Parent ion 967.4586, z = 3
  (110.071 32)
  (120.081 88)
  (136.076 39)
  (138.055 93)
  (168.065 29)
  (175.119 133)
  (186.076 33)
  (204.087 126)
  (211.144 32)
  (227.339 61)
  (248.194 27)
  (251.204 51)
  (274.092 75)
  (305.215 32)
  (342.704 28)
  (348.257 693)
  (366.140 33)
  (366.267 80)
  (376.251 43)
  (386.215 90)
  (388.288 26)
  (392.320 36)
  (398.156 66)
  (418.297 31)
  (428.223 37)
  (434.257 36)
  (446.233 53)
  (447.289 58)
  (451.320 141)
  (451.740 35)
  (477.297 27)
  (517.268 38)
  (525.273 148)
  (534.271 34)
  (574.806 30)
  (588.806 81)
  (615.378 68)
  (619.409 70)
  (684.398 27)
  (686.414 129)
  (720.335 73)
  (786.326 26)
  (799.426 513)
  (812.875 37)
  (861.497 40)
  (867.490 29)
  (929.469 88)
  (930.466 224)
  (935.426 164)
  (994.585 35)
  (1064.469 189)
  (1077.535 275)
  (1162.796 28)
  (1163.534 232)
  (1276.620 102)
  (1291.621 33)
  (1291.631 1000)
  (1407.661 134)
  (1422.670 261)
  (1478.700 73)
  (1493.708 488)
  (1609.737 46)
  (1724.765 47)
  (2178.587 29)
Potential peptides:
#1 [TMTpro]-ELHDMFVDMAMLVESQGEMIDR - secure
Mods: a TMTpro tag on the N-terminus
Theoretical neutral mass: 2899.3549 Da
Error: -0.3 ppm
Bond coverage: 16 of 21
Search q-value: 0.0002
Species: Rattus norvegicus
Fragment assignments:
  (110.071 32) (imm. H)
  (120.081 88) (imm. F)
  (136.076 39) (?)
  (138.055 93) (?)
  (168.065 29) (?)
  (175.119 133) (y1)
  (186.076 33) (?)
  (204.087 126) (?)
  (211.144 32) (?)
  (227.339 61) (?)
  (248.194 27) (?)
  (251.204 51) (?)
  (274.092 75) (?)
  (305.215 32) (tag ion)
  (342.704 28) (b3 2+)
  (348.257 693) (?)
  (366.140 33) (?)
  (366.267 80) (?)
  (376.251 43) (?)
  (386.215 90) (?)
  (388.288 26) (?)
  (392.320 36) (?)
  (398.156 66) (?)
  (418.297 31) (?)
  (428.223 37) (?)
  (434.257 36) (b1)
  (446.233 53) (?)
  (447.289 58) (?)
  (451.320 141) (?)
  (451.740 35) (?)
  (477.297 27) (?)
  (517.268 38) (?)
  (525.273 148) (?)
  (534.271 34) (y4)
  (574.806 30) (?)
  (588.806 81) (b7 2+)
  (615.378 68) (?)
  (619.409 70) (?)
  (684.398 27) (b3)
  (686.414 129) (?)
  (720.335 73) (y6)
  (786.326 26) (?)
  (799.426 513) (b4)
  (812.875 37) (b11 2+)
  (861.497 40) (?)
  (867.490 29) (?)
  (929.469 88) (?)
  (930.466 224) (b5)
  (935.426 164) (y8)
  (994.585 35) (?)
  (1064.469 189) (y9)
  (1077.535 275) (b6)
  (1162.796 28) (?)
  (1163.534 232) (y10)
  (1276.620 102) (y11)
  (1291.621 33) (?)
  (1291.631 1000) (b8)
  (1407.661 134) (y12)
  (1422.670 261) (b9)
  (1478.700 73) (y13)
  (1493.708 488) (b10)
  (1609.737 46) (y14)
  (1724.765 47) (y15)
  (2178.587 29) (?)

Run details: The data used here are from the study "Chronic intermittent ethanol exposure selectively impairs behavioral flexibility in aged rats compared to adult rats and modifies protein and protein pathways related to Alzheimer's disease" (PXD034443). organism=Rattus norvegicus. Sample conditions: material: hippocampus; time: young adult (8 weeks old at start); tmt mix: ethanol gavage and water gavage rats; fraction: 22. Enzymatic digestion was performed using trypsin. Source instrument: Q Exactive HF.